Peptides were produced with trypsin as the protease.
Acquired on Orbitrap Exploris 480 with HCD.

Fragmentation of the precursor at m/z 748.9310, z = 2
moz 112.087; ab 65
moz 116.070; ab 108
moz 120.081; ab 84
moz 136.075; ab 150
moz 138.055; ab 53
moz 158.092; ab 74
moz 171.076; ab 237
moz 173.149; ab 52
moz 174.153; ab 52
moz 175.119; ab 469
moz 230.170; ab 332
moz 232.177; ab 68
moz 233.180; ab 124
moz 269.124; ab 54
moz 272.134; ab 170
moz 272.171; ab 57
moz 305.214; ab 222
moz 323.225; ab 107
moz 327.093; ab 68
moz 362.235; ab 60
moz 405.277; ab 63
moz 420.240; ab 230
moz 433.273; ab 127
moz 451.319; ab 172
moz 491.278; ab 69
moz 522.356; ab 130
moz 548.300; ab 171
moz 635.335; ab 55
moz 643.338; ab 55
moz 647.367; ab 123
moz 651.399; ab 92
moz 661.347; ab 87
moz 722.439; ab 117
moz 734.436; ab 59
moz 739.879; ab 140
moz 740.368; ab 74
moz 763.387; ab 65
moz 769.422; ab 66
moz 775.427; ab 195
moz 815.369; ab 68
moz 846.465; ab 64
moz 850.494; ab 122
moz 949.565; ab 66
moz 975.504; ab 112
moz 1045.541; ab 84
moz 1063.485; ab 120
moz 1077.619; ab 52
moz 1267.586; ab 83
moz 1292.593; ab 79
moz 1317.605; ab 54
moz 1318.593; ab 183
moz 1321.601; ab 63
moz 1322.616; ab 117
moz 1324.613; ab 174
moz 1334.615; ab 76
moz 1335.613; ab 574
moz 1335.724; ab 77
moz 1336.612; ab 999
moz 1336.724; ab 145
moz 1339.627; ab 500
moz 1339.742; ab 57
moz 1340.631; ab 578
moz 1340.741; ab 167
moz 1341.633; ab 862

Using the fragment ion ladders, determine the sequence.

The neutral mass of the precursor (m/z 748.9310, 2+) is 1495.847 Da.

The y ions, taken from the C-terminus, build up from water plus a proton (19.018):
y1 451.319: +432.301 = K(+304.21)
y2 522.356: +71.037 = A
y3 651.399: +129.043 = E
y4 722.439: +71.040 = A
y5 850.494: +128.055 = Q
y6 949.565: +99.071 = V
y7 1077.619: +128.054 = Q
Last y ion to MH+: 419.24 = D with the terminal +304.21

The b series is read from the N-terminus and starts from a proton (1.007):
b1 420.240: +419.233 = D with the terminal +304.21
b2 548.300: +128.060 = Q
b3 647.367: +99.067 = V
b4 775.427: +128.060 = Q
b5 846.465: +71.038 = A
b6 975.504: +129.039 = E
Last b ion to MH+ minus water: 503.34 = possibly A + K(+304.21) (order not shown)

Peptide: [TMTpro]-DQVQAEAK[TMTpro] | calculated mass: 1495.849 Da.

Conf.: 99%
Identified fragments: {"305.214": "whole tag", "420.240": "b1", "451.319": "y1", "522.356": "y2", "548.300": "b2", "647.367": "b3", "651.399": "y3", "722.439": "y4", "775.427": "b4", "846.465": "b5", "850.494": "y5", "949.565": "y6", "975.504": "b6", "1077.619": "y7"}